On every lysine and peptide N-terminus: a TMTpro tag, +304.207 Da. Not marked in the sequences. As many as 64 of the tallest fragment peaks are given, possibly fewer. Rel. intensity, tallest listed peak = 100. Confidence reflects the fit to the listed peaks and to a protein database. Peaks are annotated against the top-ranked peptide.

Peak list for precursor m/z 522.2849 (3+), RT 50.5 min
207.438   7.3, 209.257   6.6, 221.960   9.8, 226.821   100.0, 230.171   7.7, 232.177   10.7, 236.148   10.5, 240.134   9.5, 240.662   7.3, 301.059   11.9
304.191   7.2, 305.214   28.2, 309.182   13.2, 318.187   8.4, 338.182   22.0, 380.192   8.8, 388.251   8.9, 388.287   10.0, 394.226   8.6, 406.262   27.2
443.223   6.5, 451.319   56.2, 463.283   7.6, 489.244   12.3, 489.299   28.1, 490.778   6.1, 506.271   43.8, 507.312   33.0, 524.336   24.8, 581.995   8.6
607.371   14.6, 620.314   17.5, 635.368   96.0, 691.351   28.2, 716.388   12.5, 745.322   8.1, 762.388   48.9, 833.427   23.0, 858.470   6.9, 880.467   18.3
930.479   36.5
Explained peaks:
- internal PAA, 240.13
- whole tag, 305.21
- b1, 406.26
- y4-NH3, 489.24
- b2-H2O, 489.30
- y4, 506.27
- b2, 507.31
- a3, 607.37
- y5, 620.31
- b3, 635.37
- y6, 691.35
- y7, 762.39
- y8, 833.43
- y9, 930.48
ID: TTQPAAANPFSR (confident)
PTMs: only the fixed ones
Theoretical neutral mass: 1563.8330 Da
Error: -0.1 ppm
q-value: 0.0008
Taxon: Bdellovibrio bacteriovorus
Observed mass: 1563.833 Da

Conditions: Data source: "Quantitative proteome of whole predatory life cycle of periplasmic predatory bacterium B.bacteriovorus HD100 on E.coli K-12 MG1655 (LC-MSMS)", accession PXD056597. The analysed material came from Bdellovibrio bacteriovorus HD100. Conditions of this sample: strain: HD100 and K-12 MG1655; material: cell pellet; genotype: wild type; medium: Ca/HEPES buffer. The digesting enzyme was trypsin. The data come from Orbitrap Fusion Lumos.